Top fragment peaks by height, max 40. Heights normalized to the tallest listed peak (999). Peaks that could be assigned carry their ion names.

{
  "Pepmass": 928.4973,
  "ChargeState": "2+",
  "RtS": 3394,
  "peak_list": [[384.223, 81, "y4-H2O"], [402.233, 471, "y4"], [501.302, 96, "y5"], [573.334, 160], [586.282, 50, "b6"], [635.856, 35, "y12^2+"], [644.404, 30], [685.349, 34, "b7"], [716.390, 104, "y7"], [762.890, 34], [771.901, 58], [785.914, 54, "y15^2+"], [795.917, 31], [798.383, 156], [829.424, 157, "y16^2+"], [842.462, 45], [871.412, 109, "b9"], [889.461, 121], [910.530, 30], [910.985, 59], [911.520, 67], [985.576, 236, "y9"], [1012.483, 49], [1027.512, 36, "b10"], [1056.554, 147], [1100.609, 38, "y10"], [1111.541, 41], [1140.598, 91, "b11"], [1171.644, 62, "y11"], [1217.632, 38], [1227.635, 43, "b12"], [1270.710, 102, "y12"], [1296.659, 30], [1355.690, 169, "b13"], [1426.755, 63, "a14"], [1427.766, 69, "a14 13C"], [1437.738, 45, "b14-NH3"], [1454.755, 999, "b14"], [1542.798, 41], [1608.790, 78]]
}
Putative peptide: VVSGQDVADRISQVPTGK (0.99)
Modifications: none | Elemental formula: C78H134N24O28 | Theoretical neutral mass: 1854.9799 Da | Error: +0.1 ppm | Share of listed intensity explained: 72% | Backbone bonds with an ion: 11 of 17 | Order not fixed by the main ion series: G4-D6, P15-K18

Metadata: Digestion enzyme: trypsin. Acquired on LTQ Orbitrap Velos with CID.